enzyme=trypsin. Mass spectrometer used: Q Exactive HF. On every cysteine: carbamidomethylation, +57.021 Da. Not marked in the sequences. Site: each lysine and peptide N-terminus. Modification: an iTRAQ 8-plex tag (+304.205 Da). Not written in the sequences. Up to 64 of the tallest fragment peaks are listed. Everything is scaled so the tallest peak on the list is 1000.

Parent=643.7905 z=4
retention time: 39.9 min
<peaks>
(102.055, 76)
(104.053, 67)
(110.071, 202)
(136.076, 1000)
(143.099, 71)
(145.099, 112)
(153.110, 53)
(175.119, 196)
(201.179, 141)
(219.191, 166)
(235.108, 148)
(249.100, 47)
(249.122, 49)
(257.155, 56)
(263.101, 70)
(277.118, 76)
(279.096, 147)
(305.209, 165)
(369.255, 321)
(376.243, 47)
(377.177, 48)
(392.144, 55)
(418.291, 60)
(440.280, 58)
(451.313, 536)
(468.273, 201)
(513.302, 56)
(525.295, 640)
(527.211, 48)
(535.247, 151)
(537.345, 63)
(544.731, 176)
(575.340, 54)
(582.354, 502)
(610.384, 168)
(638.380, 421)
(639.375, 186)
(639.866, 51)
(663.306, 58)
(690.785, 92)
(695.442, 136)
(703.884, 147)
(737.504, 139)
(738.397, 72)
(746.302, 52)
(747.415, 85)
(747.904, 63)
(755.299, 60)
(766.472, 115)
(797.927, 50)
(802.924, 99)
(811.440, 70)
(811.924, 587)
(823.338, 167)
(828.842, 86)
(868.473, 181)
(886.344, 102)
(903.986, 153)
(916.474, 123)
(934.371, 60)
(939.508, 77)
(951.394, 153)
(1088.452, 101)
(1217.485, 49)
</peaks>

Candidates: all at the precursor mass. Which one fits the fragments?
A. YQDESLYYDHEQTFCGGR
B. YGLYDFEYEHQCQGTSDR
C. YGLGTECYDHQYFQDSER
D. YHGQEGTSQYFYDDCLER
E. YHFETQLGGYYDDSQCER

Answer: B

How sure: very high
Assignments: imm Y (136.076), b2 (525.295), b3 (638.380), imm H (110.071), b1 (468.273), y1 (175.119), y9++ (544.731), a3 (610.384), y7 (823.338), y8 (951.394), y5 (535.247), int(DF-CO) (235.108), int(YD) (279.096), b5 (916.474), y14++ (886.344), y9 (1088.452), y11++ (690.785), y13++ (828.842), int(FE) (277.118), imm E (102.055), int(DF) (263.101), y8-NH3 (934.371), y12++ (755.299), a1 (440.280), y6 (663.306), int(DFE) (392.144), y12-H2O++ (746.302), int(FE-CO) (249.122), y10 (1217.485), y3 (377.177)